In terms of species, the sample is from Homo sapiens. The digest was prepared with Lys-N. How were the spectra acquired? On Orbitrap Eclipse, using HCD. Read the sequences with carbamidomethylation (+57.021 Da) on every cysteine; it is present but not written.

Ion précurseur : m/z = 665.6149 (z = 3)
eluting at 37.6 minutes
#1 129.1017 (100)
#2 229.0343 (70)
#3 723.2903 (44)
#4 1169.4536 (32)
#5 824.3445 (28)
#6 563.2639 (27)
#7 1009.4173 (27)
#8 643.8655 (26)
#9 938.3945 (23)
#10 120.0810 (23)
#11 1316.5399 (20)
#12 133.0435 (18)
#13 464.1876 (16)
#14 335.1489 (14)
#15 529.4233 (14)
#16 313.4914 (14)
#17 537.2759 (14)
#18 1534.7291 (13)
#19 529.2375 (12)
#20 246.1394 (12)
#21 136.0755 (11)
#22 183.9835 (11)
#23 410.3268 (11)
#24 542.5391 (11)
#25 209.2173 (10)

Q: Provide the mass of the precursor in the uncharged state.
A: The neutral mass is 1993.823 Da, from (m/z − 1.00728) × 3.

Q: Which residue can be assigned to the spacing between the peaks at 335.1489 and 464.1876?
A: The residue mass of glutamate (E) is 129.0426, which matches the gap of 129.0387.

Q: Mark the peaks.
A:
723.2903	y5
1169.4536	y9
824.3445	y6
563.2639	y4
1009.4173	y8
938.3945	y7
120.0810	imm(F)
1316.5399	y10
133.0435	imm(C(cam))
464.1876	y3
335.1489	y2
529.2375	b8 2+

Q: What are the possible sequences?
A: KCFDKFCANTCVECR
Match confidence: 0.99
Competing matches: none close

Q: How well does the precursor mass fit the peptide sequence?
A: Using the theoretical m/z of 665.6162, one obtains an error of -1.9 ppm.

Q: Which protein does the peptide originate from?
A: Four and a half LIM domains protein 1 (FHL1, Q13642), residues 30 to 44.

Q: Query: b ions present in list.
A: b8.

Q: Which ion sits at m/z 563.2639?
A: Assignment for m/z 563.2639: y4, i.e. the last 4 residues (VECR), charge 1+.